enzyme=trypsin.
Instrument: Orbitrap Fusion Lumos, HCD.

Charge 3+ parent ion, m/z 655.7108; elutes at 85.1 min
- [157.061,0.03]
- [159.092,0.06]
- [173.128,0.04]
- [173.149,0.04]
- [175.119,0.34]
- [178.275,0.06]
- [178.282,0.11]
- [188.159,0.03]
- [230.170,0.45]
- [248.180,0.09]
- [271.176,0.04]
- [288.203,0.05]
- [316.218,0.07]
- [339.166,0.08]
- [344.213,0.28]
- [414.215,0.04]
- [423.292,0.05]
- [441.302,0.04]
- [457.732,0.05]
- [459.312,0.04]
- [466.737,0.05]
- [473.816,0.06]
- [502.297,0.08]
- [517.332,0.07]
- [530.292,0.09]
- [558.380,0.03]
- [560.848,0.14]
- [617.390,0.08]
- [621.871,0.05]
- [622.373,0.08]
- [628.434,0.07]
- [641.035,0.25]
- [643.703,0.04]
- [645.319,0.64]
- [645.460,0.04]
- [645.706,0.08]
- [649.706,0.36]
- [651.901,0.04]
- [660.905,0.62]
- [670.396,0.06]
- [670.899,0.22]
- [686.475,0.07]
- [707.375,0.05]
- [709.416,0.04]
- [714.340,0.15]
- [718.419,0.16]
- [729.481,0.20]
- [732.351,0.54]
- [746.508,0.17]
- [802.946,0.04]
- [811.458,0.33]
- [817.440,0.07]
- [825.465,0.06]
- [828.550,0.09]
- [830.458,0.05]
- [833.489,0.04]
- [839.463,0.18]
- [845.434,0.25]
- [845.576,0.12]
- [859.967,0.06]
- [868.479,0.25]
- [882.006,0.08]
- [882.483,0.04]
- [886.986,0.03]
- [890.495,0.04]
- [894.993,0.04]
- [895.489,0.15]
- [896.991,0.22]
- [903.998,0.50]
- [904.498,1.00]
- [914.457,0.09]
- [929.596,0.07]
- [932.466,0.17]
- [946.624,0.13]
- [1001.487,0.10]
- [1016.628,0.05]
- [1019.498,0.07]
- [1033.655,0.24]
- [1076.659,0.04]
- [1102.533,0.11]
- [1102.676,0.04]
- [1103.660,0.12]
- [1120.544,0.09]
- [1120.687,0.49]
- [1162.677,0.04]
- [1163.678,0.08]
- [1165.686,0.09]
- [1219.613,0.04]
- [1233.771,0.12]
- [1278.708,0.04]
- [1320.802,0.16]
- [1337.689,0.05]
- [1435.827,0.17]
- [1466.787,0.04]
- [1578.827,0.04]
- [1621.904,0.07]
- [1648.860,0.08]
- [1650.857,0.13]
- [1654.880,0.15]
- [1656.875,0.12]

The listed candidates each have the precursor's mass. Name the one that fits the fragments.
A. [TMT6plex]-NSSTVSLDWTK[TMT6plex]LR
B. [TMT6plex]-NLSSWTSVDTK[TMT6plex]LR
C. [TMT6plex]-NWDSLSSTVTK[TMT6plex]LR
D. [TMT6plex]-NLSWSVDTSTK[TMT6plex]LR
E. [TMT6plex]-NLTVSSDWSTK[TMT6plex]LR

Best fit: C
Count the b and y ions that match: 9 for A, 10 for B, 30 for C, 10 for D and 9 for E.

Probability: 0.99
Fragment annotation:
y1 175.119
y2 288.203
y3 645.460
y4 746.508
y5 845.576
y5++ 423.292
y6 946.624
y6++ 473.816
y7 1033.655
y7++ 517.332
y8 1120.687
y8++ 560.848
y9 1233.771
y9++ 617.390
y10 1320.802
y10++ 660.905
y11 1435.827
y11++ 718.419
y12 1621.904
y12++ 811.458
b1 344.213
b2 530.292
b3 645.319
b4 732.351
b5 845.434
b6 932.466
b7 1019.498
b8 1120.544
b9 1219.613
b11++ 839.463
y2-NH3 271.176
y3-NH3 628.434
y4-NH3 729.481
y5-NH3 828.550
y6-NH3 929.596
y7-NH3 1016.628
y8-H2O 1102.676
y8-NH3 1103.660
y10-H2O++ 651.901
y11-H2O++ 709.416
y12-NH3++ 802.946
b4-H2O 714.340
b6-H2O 914.457
b7-H2O 1001.487
b8-H2O 1102.533
b11-H2O++ 830.458
a1 316.218
a2 502.297
a5 817.440
p-H2O+++ 649.706
int. TK[TMT6plex]-H2O 441.302
int. TK[TMT6plex] 459.312
int. VTK[TMT6plex] 558.380
W immonium 159.092
intact tag 230.170